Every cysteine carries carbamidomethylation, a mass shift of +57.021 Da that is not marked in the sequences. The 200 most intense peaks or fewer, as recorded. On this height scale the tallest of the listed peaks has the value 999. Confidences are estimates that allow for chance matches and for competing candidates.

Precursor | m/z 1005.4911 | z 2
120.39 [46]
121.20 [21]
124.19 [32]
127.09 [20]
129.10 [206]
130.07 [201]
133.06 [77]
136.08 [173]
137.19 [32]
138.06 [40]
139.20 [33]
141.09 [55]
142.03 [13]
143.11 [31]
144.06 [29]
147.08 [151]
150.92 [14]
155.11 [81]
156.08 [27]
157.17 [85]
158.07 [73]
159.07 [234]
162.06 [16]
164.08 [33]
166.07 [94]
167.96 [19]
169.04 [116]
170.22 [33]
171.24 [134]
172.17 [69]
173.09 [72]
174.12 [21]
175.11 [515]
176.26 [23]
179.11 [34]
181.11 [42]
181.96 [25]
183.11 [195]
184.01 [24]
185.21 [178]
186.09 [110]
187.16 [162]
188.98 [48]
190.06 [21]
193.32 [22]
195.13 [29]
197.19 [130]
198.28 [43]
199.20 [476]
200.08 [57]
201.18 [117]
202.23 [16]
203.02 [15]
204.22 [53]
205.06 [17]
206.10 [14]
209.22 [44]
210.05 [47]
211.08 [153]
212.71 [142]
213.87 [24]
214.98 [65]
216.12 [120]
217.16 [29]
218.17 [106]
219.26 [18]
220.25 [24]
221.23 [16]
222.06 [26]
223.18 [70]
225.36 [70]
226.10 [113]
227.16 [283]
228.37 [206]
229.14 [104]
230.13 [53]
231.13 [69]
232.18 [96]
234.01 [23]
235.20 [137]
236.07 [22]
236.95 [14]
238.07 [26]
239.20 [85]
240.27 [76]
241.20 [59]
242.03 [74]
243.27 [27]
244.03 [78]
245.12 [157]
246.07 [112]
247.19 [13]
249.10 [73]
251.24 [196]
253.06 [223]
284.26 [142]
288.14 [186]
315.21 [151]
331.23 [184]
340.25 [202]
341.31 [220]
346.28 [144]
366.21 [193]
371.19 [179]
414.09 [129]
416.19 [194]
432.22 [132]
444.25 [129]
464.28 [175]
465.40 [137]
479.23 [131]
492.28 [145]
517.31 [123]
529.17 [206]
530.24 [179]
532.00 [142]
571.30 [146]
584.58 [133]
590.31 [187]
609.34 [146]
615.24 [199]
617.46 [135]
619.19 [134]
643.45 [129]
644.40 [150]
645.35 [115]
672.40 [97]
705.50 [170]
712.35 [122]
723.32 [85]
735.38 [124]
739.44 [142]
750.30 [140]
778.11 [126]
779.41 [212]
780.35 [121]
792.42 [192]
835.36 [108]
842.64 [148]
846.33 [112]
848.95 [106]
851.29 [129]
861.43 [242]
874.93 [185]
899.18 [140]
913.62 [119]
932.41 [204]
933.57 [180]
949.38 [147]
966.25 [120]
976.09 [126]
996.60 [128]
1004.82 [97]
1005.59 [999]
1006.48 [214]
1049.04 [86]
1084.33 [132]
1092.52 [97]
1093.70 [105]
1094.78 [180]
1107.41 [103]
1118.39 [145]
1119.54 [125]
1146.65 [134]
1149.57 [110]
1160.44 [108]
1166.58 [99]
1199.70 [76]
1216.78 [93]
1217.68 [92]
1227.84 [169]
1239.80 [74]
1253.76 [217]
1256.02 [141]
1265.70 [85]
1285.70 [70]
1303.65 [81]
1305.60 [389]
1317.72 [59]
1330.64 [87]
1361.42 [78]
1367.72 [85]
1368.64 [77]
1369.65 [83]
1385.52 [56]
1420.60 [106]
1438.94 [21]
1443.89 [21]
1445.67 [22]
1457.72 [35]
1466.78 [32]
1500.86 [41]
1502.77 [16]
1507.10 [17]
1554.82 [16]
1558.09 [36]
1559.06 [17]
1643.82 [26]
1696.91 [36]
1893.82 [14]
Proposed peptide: LILLHDPDGAEAWDGTMR [high, 99%]
Elemental formula: C88H136N24O28S
Error: -0.0 ppm
Matched intensity: 16%
Bonds covered: 7 of 17
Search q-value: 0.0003
Protein match: DUF3000 domain-containing protein (MSMEG_2779, A0QW22)
Organism: Mycolicibacterium smegmatis
Peak annotations:
157.17,y1-H2O
159.07,imm(W)
175.11,y1
199.20,a2
209.22,b2-H2O
227.16,b2
288.14,y2-H2O
340.25,b3
464.28,y4
590.31,b5
705.50,b6
779.41,y14++
996.60,p-H2O++
1146.65,a11
1305.60,y12
1420.60,y13

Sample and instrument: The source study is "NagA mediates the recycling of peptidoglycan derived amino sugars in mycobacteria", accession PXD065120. The sample under study is from Mycolicibacterium smegmatis. Recorded for this sample: material: whole cells; medium: Middlebrook 7H9; time: mid-exponential phase (OD600 0.8); genotype: wild type. Proteins were proteolysed with trypsin. Measurements were performed with Orbitrap Fusion as the instrument. MS2 resolution: low (0.5 m/z tolerance).